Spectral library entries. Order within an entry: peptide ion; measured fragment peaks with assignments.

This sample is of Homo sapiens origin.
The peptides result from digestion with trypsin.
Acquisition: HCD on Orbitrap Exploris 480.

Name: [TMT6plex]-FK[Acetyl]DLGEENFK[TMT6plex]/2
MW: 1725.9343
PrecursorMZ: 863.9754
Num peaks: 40
110.071 127
120.081 106 imm F
138.055 237
168.065 70
175.119 107
176.160 70
188.160 74
204.087 120
230.170 999 tag ion
248.181 92
262.151 411
349.244 130 a1
376.276 306 y1
377.233 154
519.347 63 a2
523.344 159 y2
547.344 166 b2
564.261 87
637.387 158 y3
662.371 614 b3
766.430 124 y4
775.457 119 b4
832.475 110 b5
854.969 67 precursor-18^2
895.473 62 y5
933.523 66 a6
952.492 216 y6
961.516 149 b6
1065.578 256 y7
1090.564 128 b7
1180.603 112 y8
1204.607 122 b8
1350.707 90 y9
1351.688 94
1497.776 75
1551.788 80
1552.813 66
1568.802 171
1569.811 310
1572.809 230
Est. probability: 90%

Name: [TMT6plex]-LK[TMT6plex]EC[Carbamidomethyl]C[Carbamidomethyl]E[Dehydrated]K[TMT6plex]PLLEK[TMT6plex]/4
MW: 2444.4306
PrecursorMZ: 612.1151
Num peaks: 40
173.150 60
230.170 661 tag ion
343.254 87 b1
376.275 200 y1
401.284 75
415.281 128 b3^2
481.298 87
495.297 90 b4^2
505.318 206 y2
529.805 74
530.642 111
539.973 94 b7^3
561.315 170
575.310 102 b5^2
600.688 148
610.019 144 b9^3
618.402 220 y3
647.716 78 b10^3
648.917 369 y7^2
690.728 102 b11^3
696.730 136
701.736 144 y11^3
731.510 65
739.429 285
757.433 119
762.780 148
763.109 999
808.946 113 y9^2
828.539 301 y5
873.469 90 y10^2
1029.583 78
1057.079 70
1059.595 66
1065.099 370
1066.093 455
1067.620 132
1068.107 403
1069.573 94
1139.699 81
1142.697 68
Est. probability: 90%